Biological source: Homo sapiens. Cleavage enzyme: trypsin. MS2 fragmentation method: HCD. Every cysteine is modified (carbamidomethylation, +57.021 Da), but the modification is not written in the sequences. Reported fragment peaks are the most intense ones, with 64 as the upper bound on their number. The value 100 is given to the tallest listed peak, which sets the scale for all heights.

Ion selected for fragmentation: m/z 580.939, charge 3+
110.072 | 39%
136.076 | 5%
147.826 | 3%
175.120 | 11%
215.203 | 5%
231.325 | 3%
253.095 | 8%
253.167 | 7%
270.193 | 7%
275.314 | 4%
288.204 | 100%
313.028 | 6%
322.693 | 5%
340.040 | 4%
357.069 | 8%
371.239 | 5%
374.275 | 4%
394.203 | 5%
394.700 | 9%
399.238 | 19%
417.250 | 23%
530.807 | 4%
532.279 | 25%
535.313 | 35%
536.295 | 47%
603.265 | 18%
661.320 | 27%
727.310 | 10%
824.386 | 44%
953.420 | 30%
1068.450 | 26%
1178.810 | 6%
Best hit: LRQ[+0.9840]HHDEYEDEIR (0.90); alternatively LRQHHDEYEDEIR selected as M+1 (0.05)
PTMs: deamidation on Q3; Calculated mass: 1739.7863 Da; Source protein: Carboxypeptidase D (CPD, O75976); Residues: 1337-1349; Precursor neutral mass: 1739.795 Da
Peak labels for the first candidate: 110.072 immonium H | 136.076 immonium Y | 175.120 y1 | 253.095 int HD | 253.167 b2-NH3 | 270.193 b2 | 288.204 y2 | 371.239 a3 | 394.700 b6++ | 399.238 b3 | 417.250 y3 | 532.279 y4 | 536.295 b4 | 603.265 y9++ | 661.320 y5 | 727.310 b11++ | 824.386 y6 | 953.420 y7 | 1068.450 y8